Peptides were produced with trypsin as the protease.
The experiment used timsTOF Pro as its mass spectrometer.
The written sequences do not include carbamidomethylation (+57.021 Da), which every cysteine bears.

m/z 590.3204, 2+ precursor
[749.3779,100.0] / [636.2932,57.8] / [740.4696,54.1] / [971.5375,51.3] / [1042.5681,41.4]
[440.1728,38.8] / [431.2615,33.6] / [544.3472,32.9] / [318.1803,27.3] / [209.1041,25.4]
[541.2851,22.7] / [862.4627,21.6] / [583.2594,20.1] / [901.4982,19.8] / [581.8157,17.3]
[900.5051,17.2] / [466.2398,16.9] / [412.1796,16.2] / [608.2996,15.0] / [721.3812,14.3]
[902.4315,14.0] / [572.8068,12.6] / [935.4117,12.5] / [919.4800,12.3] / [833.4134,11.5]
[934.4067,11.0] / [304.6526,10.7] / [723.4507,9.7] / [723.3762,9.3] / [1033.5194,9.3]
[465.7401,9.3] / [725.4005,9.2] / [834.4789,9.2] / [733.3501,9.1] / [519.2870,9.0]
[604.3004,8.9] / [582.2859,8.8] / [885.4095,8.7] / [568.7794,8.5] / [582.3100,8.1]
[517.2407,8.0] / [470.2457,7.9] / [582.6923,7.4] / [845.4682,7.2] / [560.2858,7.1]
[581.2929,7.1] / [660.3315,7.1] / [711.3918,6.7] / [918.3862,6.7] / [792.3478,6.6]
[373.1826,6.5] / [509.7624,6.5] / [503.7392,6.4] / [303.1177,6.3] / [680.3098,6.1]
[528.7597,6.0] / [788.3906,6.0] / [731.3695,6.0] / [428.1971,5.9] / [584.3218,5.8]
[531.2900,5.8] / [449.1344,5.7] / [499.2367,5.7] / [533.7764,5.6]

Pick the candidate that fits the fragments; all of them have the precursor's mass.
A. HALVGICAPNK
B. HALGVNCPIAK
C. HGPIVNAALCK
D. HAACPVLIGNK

(D)
Per candidate, the matched b and y ions number 5 for A, 4 for B, 2 for C and 14 for D.

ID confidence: 99%
Peak identities: {"209.1041": "b2", "318.1803": "y3", "412.1796": "a4", "428.1971": "int. ACPV", "431.2615": "y4", "440.1728": "b4", "470.2457": "int. CPVL", "544.3472": "y5", "608.2996": "a6", "636.2932": "b6", "721.3812": "a7", "731.3695": "b7-H2O", "740.4696": "y7", "749.3779": "b7", "862.4627": "b8", "900.5051": "y8", "919.4800": "b9", "971.5375": "y9", "1033.5194": "b10", "1042.5681": "y10"}